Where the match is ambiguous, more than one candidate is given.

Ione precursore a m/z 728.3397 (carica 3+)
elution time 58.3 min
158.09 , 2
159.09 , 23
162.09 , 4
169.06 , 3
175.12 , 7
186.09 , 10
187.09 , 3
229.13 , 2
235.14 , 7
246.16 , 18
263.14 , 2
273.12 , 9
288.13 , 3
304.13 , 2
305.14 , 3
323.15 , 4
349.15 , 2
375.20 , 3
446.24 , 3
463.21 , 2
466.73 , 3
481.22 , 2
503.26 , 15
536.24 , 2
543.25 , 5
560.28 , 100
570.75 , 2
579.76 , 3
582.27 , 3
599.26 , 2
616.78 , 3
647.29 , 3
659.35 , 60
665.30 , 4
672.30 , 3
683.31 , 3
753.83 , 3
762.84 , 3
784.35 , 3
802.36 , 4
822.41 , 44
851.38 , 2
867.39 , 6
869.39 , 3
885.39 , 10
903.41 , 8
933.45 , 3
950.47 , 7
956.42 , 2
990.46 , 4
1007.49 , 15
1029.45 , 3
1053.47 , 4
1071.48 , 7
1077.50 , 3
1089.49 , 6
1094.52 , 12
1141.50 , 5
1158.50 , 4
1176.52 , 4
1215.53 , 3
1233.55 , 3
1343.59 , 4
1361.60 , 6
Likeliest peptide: EGNLNDTFVSPYLNDQEAR via the M+1 peak
Confidence: 45%
Alternative assignments: something unlisted 55%
Observed mass: 2181.997 Da (M+1 peak)
Ions assigned: y1-NH3 (158.09); b2-H2O (169.06); y1 (175.12); y2-NH3 (229.13); y2 (246.16); a3 (273.12); y3 (375.20); y4 (503.26); b9 (990.46)

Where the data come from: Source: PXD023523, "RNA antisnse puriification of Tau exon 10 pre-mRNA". The sample material stems from Homo sapiens. Recorded for this sample: strain: SH-SY5Y; material: cells; genotype: stably expressing Tau minigene; treatment: GAPDH mRNA probe pull-down (control); extract: RNA antisense purification after UV crosslinking. Proteins were subjected to digestion with trypsin. Spectra were acquired by HCD fragmentation; the instrument was Q Exactive HF.